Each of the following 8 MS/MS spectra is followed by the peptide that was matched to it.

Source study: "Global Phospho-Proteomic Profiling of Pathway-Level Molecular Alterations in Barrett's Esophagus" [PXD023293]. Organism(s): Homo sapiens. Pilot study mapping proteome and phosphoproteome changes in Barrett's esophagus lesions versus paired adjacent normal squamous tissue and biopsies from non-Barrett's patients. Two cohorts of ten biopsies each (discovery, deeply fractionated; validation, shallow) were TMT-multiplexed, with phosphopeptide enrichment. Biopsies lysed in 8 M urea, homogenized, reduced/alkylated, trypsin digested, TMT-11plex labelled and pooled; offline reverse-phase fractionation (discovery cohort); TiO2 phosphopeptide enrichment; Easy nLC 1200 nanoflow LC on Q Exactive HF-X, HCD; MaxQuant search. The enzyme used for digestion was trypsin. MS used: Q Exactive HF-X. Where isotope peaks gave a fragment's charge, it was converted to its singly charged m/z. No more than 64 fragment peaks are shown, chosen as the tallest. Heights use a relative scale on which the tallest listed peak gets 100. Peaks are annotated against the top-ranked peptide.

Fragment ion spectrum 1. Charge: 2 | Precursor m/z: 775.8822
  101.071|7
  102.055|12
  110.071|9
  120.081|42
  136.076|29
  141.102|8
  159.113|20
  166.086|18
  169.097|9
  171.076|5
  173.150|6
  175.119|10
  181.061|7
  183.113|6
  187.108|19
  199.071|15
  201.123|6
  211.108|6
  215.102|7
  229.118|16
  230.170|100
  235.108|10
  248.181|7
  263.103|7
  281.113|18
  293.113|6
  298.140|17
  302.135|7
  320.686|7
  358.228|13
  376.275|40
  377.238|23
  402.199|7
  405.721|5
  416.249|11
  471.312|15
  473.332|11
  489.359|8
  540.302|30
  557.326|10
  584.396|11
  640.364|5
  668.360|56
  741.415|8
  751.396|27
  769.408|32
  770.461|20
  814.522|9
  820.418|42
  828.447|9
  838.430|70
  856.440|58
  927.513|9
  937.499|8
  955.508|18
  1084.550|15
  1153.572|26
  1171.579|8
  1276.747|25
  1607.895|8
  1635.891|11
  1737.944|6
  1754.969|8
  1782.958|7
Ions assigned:
m/z 166.09: y1 +F
m/z 281.11: y2 +D
m/z 377.24: b1 +(+229.16)-F
m/z 540.30: b2 +Y
m/z 668.36: b3 +Q
m/z 769.41: b4 +T
m/z 856.44: b5 +S
m/z 955.51: b6 +V
m/z 1084.55: b7 +E
m/z 1171.58: b8 +S
m/z 263.10: y2-H2O
m/z 751.40: b4-H2O
m/z 838.43: b5-H2O
m/z 937.50: b6-H2O
m/z 1153.57: b8-H2O
m/z 640.36: a3
m/z 741.42: a4
m/z 828.45: a5
m/z 927.51: a6
m/z 159.11: internal-SV-CO
m/z 169.10: internal-SV-H2O
m/z 187.11: internal-SV
m/z 201.12: internal-VE-CO
m/z 211.11: internal-VE-H2O
m/z 215.10: internal-VD
m/z 229.12: internal-VE
m/z 302.14: internal-SVD
m/z 101.07: imm Q
m/z 102.06: imm E
m/z 120.08: imm F
m/z 136.08: imm Y
m/z 230.17: cleaved tag
Call: (+229.16)-FYQTSVESVDF (almost certain)
Theoretical neutral mass: 1549.7503 Da | Protein's organism: Homo sapiens

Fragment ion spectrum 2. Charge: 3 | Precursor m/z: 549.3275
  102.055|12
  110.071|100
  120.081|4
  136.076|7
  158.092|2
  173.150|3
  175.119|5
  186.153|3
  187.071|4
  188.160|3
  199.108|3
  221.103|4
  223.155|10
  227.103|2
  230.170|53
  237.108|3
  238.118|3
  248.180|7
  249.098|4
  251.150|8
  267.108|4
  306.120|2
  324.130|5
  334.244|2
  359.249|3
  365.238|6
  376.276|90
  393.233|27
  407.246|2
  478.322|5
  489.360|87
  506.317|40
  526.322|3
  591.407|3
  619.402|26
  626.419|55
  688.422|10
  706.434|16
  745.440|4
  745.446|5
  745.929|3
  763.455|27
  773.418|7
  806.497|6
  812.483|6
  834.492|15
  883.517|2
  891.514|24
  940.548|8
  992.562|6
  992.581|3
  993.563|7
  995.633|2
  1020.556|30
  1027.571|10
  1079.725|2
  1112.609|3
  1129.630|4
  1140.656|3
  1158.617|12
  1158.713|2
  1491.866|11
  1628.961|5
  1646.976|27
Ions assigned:
m/z 376.28: y1 +K(+229.16)
m/z 489.36: y2 +L
m/z 626.42: y3 +H
m/z 812.48: y5 +GE
m/z 883.52: y6 +A
m/z 940.55: y7 +G
m/z 1027.57: y8 +S
m/z 1140.66: y9 +L
m/z 393.23: b1 +(+229.16)-Y
m/z 506.32: b2 +L
m/z 619.40: b3 +L
m/z 706.43: b4 +S
m/z 763.46: b5 +G
m/z 834.49: b6 +A
m/z 891.51: b7 +G
m/z 1020.56: b8 +E
m/z 359.25: y1-NH3
m/z 688.42: b4-H2O
m/z 745.45: b5-H2O
m/z 365.24: a1
m/z 478.32: a2
m/z 591.41: a3
m/z 806.50: a6
m/z 992.56: a8
m/z 187.07: internal-GE
m/z 223.16: internal-HL-CO
m/z 249.10: internal-EH-H2O
m/z 251.15: internal-HL
m/z 267.11: internal-EH
m/z 306.12: internal-GEH-H2O
m/z 324.13: internal-GEH
m/z 102.06: imm E
m/z 110.07: imm H
m/z 136.08: imm Y
m/z 230.17: cleaved tag
Call: (+229.16)-YLLSGAGEHLK(+229.16) (almost certain)
Theoretical neutral mass: 1644.9605 Da | Protein's organism: Homo sapiens

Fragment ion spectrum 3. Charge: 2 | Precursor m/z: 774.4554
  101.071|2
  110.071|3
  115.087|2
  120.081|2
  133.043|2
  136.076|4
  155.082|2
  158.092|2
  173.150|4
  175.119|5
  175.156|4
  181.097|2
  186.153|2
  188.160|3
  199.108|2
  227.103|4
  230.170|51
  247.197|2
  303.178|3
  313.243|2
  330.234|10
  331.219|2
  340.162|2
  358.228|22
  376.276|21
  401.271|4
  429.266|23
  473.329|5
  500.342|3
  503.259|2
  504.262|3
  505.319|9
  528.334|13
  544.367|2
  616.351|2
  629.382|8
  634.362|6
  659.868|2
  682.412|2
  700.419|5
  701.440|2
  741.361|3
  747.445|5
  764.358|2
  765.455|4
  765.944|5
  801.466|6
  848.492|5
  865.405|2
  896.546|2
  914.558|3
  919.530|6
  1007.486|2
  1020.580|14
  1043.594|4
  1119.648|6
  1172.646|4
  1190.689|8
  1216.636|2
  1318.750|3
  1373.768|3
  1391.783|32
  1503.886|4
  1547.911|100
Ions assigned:
m/z 376.28: y1 +K(+229.16)
m/z 505.32: y2 +E
m/z 634.36: y3 +E
m/z 747.45: y4 +L
m/z 848.49: y5 +T
m/z 919.53: y6 +A
m/z 1020.58: y7 +T
m/z 1119.65: y8 +V
m/z 1190.69: y9 +A
m/z 358.23: b1 +(+229.16)-Q
m/z 429.27: b2 +A
m/z 528.33: b3 +V
m/z 629.38: b4 +T
m/z 700.42: b5 +A
m/z 801.47: b6 +T
m/z 914.56: b7 +L
m/z 1043.59: b8 +E
m/z 1172.65: b9 +E
m/z 616.35: y3-H2O
m/z 682.41: b5-H2O
m/z 896.55: b7-H2O
m/z 330.23: a1
m/z 401.27: a2
m/z 500.34: a3
m/z 765.46: p-H2O++
m/z 765.94: p-NH3++
m/z 1547.91: p
m/z 101.07: imm Q
m/z 230.17: cleaved tag
Call: (+229.16)-QAVTATLEEK(+229.16) (almost certain)
Theoretical neutral mass: 1546.8972 Da

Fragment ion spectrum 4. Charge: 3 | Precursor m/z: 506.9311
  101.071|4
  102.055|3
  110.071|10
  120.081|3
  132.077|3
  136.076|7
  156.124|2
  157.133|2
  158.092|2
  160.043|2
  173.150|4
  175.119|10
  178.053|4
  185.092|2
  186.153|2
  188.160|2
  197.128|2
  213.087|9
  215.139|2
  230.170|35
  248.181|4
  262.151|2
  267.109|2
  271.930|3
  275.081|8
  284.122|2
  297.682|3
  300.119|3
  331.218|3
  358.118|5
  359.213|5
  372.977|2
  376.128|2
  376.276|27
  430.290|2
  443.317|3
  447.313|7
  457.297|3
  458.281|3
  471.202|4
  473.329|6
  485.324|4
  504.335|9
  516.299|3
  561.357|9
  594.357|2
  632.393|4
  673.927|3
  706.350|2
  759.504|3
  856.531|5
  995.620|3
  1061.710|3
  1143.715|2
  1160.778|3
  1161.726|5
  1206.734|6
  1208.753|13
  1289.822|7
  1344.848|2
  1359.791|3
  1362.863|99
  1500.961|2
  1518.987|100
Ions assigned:
m/z 376.28: y1 +K(+229.16)
m/z 447.31: y2 +A
m/z 504.34: y3 +G
m/z 561.36: y4 +G
m/z 632.39: y5 +A
m/z 275.08: b2 +NC(+57.02)
m/z 376.13: b3 +T
m/z 430.29: y2-NH3
m/z 358.12: b3-H2O
m/z 471.20: b4-H2O
m/z 230.17: cleaved tag
Call: NC(+57.02)TIVSPDAGGAK(+229.16) (almost certain)
Theoretical neutral mass: 1517.7711 Da | Protein's organism: Homo sapiens

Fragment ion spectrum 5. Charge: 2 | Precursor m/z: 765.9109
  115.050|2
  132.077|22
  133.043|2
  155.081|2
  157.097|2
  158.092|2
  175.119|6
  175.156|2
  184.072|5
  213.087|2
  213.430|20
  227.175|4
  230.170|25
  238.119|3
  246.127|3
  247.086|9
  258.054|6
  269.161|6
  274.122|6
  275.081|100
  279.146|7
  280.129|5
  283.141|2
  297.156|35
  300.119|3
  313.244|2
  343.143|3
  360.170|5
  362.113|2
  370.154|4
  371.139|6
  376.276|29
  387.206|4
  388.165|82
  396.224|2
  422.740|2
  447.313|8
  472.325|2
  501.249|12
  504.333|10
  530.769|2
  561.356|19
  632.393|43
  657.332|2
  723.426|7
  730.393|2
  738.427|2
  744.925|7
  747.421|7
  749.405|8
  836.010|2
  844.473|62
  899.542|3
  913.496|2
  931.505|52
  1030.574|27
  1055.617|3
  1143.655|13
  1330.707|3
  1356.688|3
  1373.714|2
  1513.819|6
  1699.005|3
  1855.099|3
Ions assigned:
m/z 376.28: y1 +K(+229.16)
m/z 447.31: y2 +A
m/z 504.33: y3 +G
m/z 561.36: y4 +G
m/z 632.39: y5 +A
m/z 747.42: y6 +D
m/z 844.47: y7 +P
m/z 422.74: y7++
m/z 931.51: y8 +S
m/z 1030.57: y9 +V
m/z 1143.66: y10 +I
m/z 275.08: b2 +NC(+57.02)
m/z 388.17: b3 +I
m/z 501.25: b4 +I
m/z 730.39: y6-NH3
m/z 913.50: y8-H2O
m/z 258.05: b2-NH3
m/z 370.15: b3-H2O
m/z 371.14: b3-NH3
m/z 247.09: a2
m/z 360.17: a3
m/z 115.05: internal-GG
m/z 213.09: internal-PD
m/z 227.18: internal-II
m/z 246.13: internal-C(+57.02)I-CO
m/z 274.12: internal-C(+57.02)I
m/z 300.12: internal-SPD
m/z 387.21: internal-C(+57.02)II
m/z 133.04: imm C(cam)
m/z 230.17: cleaved tag
Call: NC(+57.02)IIVSPDAGGAK(+229.16) (almost certain)
Theoretical neutral mass: 1529.8075 Da

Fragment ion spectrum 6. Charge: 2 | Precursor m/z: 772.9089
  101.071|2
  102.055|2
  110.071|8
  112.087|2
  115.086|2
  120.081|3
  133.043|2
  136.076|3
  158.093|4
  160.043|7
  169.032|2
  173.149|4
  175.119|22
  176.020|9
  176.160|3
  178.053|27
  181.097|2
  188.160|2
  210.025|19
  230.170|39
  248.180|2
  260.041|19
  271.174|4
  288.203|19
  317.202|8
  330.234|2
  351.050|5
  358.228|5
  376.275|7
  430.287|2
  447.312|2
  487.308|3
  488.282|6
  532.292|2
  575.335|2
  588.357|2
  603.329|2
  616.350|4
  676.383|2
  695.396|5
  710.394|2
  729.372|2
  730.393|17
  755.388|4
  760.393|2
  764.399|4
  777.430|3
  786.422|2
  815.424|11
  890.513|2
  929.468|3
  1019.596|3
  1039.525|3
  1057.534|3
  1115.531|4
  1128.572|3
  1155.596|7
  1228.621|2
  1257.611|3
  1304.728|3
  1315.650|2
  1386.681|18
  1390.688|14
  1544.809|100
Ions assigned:
m/z 175.12: y1 +R
m/z 288.20: y2 +L
m/z 488.28: y4 +AE
m/z 815.42: y7 +PTE
m/z 929.47: y8 +N
m/z 1115.53: y10 +GQ(+0.98)
m/z 1228.62: y11 +L
m/z 317.20: b1 +(+229.16)-S
m/z 430.29: b2 +L
m/z 487.31: b3 +G
m/z 616.35: b4 +Q(+0.98)
m/z 730.39: b5 +N
m/z 1057.53: b8 +PTE
m/z 1128.57: b9 +A
m/z 1257.61: b10 +E
m/z 158.09: y1-NH3
m/z 271.17: y2-NH3
m/z 1039.53: b8-H2O
m/z 588.36: a4
m/z 764.40: p-NH3++
m/z 1544.81: p
m/z 102.06: imm E
m/z 112.09: imm R-NH3
m/z 230.17: cleaved tag
Call: (+229.16)-SLGQ(+0.98)NPTEAELR (almost certain)
Theoretical neutral mass: 1543.8045 Da | Protein's organism: Homo sapiens

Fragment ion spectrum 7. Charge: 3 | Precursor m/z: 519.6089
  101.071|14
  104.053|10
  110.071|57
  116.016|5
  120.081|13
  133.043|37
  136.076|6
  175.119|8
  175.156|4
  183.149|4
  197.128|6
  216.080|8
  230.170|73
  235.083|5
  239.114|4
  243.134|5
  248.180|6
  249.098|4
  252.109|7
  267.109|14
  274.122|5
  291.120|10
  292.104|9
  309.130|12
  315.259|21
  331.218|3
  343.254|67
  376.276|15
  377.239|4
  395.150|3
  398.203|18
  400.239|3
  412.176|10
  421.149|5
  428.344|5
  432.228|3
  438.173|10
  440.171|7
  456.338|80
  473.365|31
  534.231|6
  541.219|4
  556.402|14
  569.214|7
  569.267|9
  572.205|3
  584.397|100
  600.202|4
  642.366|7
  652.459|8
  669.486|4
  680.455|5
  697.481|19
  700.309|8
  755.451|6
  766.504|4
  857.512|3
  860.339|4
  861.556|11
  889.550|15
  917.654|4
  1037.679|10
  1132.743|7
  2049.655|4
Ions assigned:
m/z 398.20: y3 +HEL
m/z 569.27: y5 +GN
m/z 700.31: y6 +M
m/z 860.34: y7 +C(+57.02)
m/z 343.25: b1 +(+229.16)-I
m/z 456.34: b2 +L
m/z 584.40: b3 +Q
m/z 697.48: b4 +L
m/z 857.51: b5 +C(+57.02)
m/z 243.13: y2-H2O
m/z 680.46: b4-NH3
m/z 315.26: a1
m/z 428.34: a2
m/z 556.40: a3
m/z 669.49: a4
m/z 239.11: internal-HE-CO
m/z 249.10: internal-HE-H2O
m/z 252.11: internal-NH
m/z 267.11: internal-HE
m/z 274.12: internal-LC(+57.02)
m/z 309.13: internal-GNH
m/z 438.17: internal-GNHE
m/z 440.17: internal-MGNH
m/z 101.07: imm Q
m/z 104.05: imm M
m/z 110.07: imm H
m/z 133.04: imm C(cam)
m/z 230.17: cleaved tag
Call: (+229.16)-ILQLC(+57.02)MGNHEL (almost certain)
Theoretical neutral mass: 1555.8054 Da | Protein's organism: Homo sapiens

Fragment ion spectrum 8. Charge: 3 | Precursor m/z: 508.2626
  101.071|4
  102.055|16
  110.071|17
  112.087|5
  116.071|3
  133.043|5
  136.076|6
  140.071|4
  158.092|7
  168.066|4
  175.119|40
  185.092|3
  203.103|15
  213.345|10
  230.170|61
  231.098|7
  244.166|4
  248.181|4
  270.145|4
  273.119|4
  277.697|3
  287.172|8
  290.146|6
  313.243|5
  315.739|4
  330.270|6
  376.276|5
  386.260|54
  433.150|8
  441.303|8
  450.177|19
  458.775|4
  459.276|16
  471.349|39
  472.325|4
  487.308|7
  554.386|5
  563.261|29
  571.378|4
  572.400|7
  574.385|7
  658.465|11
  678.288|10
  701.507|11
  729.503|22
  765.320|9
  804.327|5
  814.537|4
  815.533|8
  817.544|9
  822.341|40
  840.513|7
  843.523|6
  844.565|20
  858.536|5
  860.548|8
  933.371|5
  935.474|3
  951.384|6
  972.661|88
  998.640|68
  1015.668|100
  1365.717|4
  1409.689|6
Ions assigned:
m/z 175.12: y1 +R
m/z 290.15: y2 +D
m/z 450.18: y3 +C(+57.02)
m/z 563.26: y4 +L
m/z 678.29: y5 +D
m/z 765.32: y6 +S
m/z 822.34: y7 +G
m/z 951.38: y8 +E
m/z 1409.69: y10 +K(+229.16)T
m/z 471.35: b2 +LK(+229.16)
m/z 572.40: b3 +T
m/z 158.09: y1-NH3
m/z 273.12: y2-NH3
m/z 433.15: y3-NH3
m/z 804.33: y7-H2O
m/z 933.37: y8-H2O
m/z 554.39: b3-H2O
m/z 277.70: b3-H2O++
m/z 102.06: imm E
m/z 112.09: imm R-NH3
m/z 133.04: imm C(cam)
m/z 230.17: cleaved tag
Call: LK(+229.16)TEGSDLC(+57.02)DR (almost certain)
Theoretical neutral mass: 1521.7660 Da | Protein's organism: Homo sapiens